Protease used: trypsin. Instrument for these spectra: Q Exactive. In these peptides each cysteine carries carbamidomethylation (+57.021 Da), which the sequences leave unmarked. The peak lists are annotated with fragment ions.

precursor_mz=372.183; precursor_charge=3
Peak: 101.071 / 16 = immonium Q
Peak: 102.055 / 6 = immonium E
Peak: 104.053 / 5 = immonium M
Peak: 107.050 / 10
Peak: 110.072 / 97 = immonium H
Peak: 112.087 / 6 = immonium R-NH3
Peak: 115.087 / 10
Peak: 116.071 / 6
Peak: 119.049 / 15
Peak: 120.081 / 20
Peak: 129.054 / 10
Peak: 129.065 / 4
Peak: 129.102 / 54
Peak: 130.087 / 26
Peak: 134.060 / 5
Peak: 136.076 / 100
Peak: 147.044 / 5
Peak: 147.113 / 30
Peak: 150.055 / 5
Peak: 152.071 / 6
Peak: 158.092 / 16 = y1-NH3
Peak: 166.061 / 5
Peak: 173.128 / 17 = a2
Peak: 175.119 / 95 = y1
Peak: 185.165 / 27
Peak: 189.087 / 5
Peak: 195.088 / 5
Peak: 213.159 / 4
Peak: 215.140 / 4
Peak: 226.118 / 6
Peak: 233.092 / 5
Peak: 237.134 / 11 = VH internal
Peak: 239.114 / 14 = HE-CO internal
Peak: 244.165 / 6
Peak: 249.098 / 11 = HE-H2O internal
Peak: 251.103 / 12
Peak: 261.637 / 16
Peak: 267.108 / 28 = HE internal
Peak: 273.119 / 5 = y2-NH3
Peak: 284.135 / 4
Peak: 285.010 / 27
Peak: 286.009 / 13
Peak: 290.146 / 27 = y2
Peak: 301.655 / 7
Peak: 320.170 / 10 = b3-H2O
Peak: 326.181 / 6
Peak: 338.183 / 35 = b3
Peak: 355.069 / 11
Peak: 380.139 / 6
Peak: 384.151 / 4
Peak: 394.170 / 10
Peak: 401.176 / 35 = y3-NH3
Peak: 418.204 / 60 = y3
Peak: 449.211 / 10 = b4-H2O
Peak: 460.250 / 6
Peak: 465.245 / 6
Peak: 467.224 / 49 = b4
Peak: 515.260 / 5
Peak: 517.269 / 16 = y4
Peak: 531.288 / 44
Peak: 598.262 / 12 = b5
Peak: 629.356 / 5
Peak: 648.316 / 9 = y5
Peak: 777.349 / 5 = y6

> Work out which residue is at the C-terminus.
R, that is, arginine.

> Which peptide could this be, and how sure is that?
TVHEMVQDR
Match probability: 0.99
Competing matches: -

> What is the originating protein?
DNA-directed RNA polymerases I, II, and III subunit RPABC1 (NCU05305, Q7S8Z5), residues 23 to 31.

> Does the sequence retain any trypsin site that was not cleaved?
None present.

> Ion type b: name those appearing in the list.
b3, b4 and b5.

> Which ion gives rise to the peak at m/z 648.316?
The peak at m/z 648.316 is y5: the last 5 residues (MVQDR), charge 1+.